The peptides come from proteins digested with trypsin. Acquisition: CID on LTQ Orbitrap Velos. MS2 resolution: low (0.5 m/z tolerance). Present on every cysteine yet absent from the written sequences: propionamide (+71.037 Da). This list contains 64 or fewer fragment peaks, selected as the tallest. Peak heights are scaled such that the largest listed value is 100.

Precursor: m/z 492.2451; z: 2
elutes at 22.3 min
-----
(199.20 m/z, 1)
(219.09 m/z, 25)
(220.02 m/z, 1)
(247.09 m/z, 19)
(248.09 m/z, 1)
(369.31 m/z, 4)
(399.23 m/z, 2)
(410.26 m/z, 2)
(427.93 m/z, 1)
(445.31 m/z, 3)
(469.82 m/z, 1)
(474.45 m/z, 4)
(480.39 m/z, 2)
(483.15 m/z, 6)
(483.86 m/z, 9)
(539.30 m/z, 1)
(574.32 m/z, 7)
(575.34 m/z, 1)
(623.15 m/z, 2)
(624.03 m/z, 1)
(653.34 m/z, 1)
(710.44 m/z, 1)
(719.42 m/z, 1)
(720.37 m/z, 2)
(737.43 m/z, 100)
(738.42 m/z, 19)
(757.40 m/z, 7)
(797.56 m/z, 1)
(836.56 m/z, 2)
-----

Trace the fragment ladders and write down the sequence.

From precursor m/z 492.2451 and charge 2+, the neutral mass comes to 982.476 Da.

y series, reading in from the C-terminus, initial value water plus a proton (19.018):
y(n) 445.31: +426.29 = an unassigned stretch
y(n) 574.32: +129.01 = E
y(n) 737.43: +163.11 = Y
y(n) 836.56: +99.13 = V
End of the y ladder to MH+: 146.92 = F

From the N-terminus, the b series, with one proton (1.007) as its origin:
b2 247.09: +246.08 = a gap that fits D + M, or F + V, or M(+15.99) + V (order open)
b3 410.26: +163.17 = Y
b4 539.30: +129.04 = E
b5 653.34: +114.04 = N
(MH+ - H2O) less the final b ion: 312.13 = tentatively R + R

Putting the steps together: FVYEN[312.13]. This is not a full sequence.

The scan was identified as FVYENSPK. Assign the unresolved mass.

312.13 Da is SPK, whose residues add up to 312.180.
Whole peptide: calculated 982.476 Da, measured 982.476.

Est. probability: 99%
What each peak is: [(445.31, "y4"), (574.32, "y5 +E"), (737.43, "y6 +Y"), (369.31, "y6^2"), (836.56, "y7 +V"), (247.09, "b2 +FV"), (410.26, "b3 +Y"), (539.30, "b4 +E"), (653.34, "b5 +N"), (219.09, "a2"), (483.15, "precursor-H2O^2"), (575.34, "y5+i"), (738.42, "y6+i")]